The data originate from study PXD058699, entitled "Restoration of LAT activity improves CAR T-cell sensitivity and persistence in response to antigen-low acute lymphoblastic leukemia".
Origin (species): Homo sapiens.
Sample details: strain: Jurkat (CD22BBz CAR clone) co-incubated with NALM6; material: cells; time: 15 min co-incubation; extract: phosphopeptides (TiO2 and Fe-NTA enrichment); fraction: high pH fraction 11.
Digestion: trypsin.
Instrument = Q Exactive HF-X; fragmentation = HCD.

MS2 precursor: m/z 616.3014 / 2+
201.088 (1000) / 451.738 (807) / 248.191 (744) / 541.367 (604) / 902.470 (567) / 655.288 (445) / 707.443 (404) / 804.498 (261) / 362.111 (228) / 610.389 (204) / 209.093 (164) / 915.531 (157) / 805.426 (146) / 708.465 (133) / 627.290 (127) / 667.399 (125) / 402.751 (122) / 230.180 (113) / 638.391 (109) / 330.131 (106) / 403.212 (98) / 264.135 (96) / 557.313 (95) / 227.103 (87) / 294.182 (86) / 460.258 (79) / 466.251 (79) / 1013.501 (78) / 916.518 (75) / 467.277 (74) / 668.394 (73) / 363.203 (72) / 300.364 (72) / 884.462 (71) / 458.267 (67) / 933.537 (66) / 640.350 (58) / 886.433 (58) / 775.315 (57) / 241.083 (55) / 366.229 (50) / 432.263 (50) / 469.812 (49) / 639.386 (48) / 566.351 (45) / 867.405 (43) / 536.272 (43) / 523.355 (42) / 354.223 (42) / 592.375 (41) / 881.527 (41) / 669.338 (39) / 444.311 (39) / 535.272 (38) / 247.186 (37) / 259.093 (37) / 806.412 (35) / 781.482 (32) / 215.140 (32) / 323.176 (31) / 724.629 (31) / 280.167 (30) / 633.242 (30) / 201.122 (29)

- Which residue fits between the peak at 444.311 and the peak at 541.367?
  The spacing comes out at 97.056. That corresponds to proline (P), residue mass 97.053.

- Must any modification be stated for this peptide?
  Yes. To report: phosphorylation on S6 and a SILAC label on K11.

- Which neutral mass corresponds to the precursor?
  The expression (m/z − 1.00728) × 2 evaluates to 1230.588 Da.

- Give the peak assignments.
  {"b2": 201.088, "int EP-H2O": 209.093, "int EP": 227.103, "y2-H2O": 230.180, "int EE-H2O": 241.083, "y2": 248.191, "int EE": 259.093, "int PPV": 294.182, "b3": 330.131, "y7-H3PO4²⁺": 354.223, "int PPS(+79.97)": 362.111, "y8-H3PO4²⁺": 402.751, "y7²⁺": 403.212, "y4": 444.311, "y8²⁺": 451.738, "y9-H3PO4²⁺": 467.277, "y5": 541.367, "y6-H3PO4": 610.389, "int PPS(+79.97)PPV": 655.288, "y7-H3PO4": 707.443, "y8-H3PO4": 804.498, "y8-H2O": 884.462, "b9-H3PO4": 886.433, "y8": 902.470, "y9-H3PO4": 933.537, "y9-H2O": 1013.501}

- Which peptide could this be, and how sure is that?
  * AEEPPS(+79.97)PPVPK(+4.03): 0.99

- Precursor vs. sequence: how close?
  The deviation from the calculated m/z of 616.2990 is +3.8 ppm.

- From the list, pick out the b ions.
  b2 and b3.